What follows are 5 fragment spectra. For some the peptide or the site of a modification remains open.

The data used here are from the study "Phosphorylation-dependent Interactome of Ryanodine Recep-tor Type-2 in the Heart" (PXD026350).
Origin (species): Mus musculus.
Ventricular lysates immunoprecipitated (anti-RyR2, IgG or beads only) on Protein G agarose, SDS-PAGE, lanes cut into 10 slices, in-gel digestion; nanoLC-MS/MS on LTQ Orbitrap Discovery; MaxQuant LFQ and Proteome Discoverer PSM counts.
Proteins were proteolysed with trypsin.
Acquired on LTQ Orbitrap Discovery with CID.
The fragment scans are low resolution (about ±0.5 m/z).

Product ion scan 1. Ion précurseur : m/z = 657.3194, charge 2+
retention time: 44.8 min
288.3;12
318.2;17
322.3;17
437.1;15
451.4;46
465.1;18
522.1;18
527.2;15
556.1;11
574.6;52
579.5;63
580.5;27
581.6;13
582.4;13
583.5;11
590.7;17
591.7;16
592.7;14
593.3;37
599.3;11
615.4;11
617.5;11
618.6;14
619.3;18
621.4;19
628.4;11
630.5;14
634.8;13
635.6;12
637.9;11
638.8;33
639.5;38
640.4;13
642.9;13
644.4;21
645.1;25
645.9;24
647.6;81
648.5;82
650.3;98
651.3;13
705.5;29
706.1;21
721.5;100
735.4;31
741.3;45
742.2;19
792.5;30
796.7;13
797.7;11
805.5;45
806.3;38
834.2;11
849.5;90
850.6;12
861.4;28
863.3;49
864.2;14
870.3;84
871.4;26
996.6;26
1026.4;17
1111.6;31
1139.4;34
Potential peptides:
- MADFGAAAQYLR - firm, 99%
Fragment matches:
y(2): 288.3
b(3): 318.2
y(3): 451.4
b(4): 465.1
b(5): 522.1
y(4): 579.5
y(4) M+1: 580.5
b(6): 593.3
precursor-H2O++: 648.5
y(5): 650.3
y(5) M+1: 651.3
y(6): 721.5
b(8): 735.4
y(7): 792.5
y(8): 849.5
y(8) M+1: 850.6
b(9): 863.3
b(9) M+1: 864.2
y(9): 996.6
b(10): 1026.4
y(10): 1111.6

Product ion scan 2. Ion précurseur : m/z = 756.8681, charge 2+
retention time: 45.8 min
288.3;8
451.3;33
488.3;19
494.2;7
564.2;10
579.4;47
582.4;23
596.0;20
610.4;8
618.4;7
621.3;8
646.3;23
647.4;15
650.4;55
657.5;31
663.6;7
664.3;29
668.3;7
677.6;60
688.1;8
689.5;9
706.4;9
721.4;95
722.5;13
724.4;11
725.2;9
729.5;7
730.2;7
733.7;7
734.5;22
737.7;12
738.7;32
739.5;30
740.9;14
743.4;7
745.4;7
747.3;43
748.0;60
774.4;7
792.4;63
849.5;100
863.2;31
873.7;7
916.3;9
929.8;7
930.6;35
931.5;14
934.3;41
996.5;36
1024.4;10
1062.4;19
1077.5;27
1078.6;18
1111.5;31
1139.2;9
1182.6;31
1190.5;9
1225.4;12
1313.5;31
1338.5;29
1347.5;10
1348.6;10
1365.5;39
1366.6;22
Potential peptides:
- AQMADFGAAAQYLR - firm, 99%
Fragment matches:
y(2): 288.3
y(3): 451.3
y(4): 579.4
b(6)-H2O: 646.3
y(5): 650.4
y(12)++: 657.5
b(6): 664.3
y(6): 721.4
y(6) M+1: 722.5
precursor-H2O++: 748.0
b(8)-H2O: 774.4
y(7): 792.4
y(8): 849.5
b(9): 863.2
b(10)-H2O: 916.3
b(10): 934.3
y(9): 996.5
b(11): 1062.4
y(10): 1111.5
y(11): 1182.6
b(12): 1225.4
y(12): 1313.5
b(13): 1338.5

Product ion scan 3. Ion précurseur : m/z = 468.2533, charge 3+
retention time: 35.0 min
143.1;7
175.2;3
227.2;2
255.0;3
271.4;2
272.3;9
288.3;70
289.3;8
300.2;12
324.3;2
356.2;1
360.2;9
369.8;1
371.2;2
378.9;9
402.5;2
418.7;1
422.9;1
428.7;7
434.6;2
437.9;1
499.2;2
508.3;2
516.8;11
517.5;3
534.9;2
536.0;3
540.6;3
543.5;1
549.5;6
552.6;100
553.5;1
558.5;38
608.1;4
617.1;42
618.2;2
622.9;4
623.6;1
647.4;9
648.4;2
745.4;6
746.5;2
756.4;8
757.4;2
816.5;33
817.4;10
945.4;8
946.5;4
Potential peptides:
- [+57.0215]-LEAQTRPFDIR - good, 85%
- something unlisted - speculative, 15%
Fragment matches:
a(1): 143.1
y(1): 175.2
a(2): 272.3
y(2): 288.3
b(2): 300.2
y(5)++: 324.3
b(3): 371.2
b(6)++: 378.9
b(4): 499.2
y(8)++: 516.8
y(9)++: 552.6
b(9)++: 558.5
y(10)++: 617.1
y(5): 647.4
y(5) M+1: 648.4
b(6): 756.4
b(6) M+1: 757.4

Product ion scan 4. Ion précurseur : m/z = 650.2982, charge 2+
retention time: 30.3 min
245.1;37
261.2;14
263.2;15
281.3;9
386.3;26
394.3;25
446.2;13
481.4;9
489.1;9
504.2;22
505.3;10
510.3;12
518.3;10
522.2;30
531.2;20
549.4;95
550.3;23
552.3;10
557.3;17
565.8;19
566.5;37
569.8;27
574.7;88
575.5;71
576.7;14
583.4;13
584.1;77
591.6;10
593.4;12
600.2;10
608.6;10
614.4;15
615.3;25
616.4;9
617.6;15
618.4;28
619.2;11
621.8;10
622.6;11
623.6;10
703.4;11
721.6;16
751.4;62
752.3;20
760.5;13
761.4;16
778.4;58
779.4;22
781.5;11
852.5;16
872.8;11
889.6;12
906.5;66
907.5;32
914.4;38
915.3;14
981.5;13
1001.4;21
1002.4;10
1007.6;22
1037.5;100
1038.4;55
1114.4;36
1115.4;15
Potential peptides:
- GKLSYTQQMED - firm, 99%
Fragment matches:
y(2)-H2O: 245.1
y(2): 263.2
b(3)-H2O: 281.3
b(4): 386.3
y(3): 394.3
y(4)-H2O: 504.2
y(4): 522.2
b(5): 549.4
b(5) M+1: 550.3
b(10)++: 584.1
y(10)++: 621.8
y(6): 751.4
y(6) M+1: 752.3
b(7)-H2O: 760.5
b(7)-NH3: 761.4
b(7): 778.4
b(7) M+1: 779.4
b(8): 906.5
b(8) M+1: 907.5
y(7): 914.4
y(7) M+1: 915.3
y(8): 1001.4
y(8) M+1: 1002.4
b(9): 1037.5
b(9) M+1: 1038.4
y(9): 1114.4
y(9) M+1: 1115.4

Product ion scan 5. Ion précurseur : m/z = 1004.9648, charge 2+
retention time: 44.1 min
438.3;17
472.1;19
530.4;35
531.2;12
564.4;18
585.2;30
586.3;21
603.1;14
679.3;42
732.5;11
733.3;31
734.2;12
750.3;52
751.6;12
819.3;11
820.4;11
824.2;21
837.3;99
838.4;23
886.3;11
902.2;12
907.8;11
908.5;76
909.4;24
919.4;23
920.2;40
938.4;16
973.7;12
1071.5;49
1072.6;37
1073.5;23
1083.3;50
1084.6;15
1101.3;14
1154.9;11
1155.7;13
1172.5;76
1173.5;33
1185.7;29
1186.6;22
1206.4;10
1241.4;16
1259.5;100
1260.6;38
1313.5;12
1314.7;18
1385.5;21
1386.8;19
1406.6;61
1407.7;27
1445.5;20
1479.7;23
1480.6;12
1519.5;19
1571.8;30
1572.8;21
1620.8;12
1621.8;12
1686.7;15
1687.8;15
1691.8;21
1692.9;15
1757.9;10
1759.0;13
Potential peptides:
- [+57.0215]-LM[+15.9949]ATLFSTYASADTGDSGK - fair, 65%
- something unlisted - speculative, 35%
Fragment matches:
b(4)-H2O: 472.1
b(5)-H2O: 585.2
y(7): 679.3
y(8): 750.3
b(7)-H2O or y(9)-H2O: 819.3
y(9): 837.3
y(9) M+1: 838.4
y(10): 908.5
y(10) M+1: 909.4
b(8): 938.4
y(11): 1071.5
y(11) M+1: 1072.6
y(12): 1172.5
y(12) M+1: 1173.5
y(13): 1259.5
y(13) M+1: 1260.6
y(14): 1406.6
y(14) M+1: 1407.7
y(15): 1519.5
y(16): 1620.8
y(16) M+1: 1621.8
y(17): 1691.8
y(17) M+1: 1692.9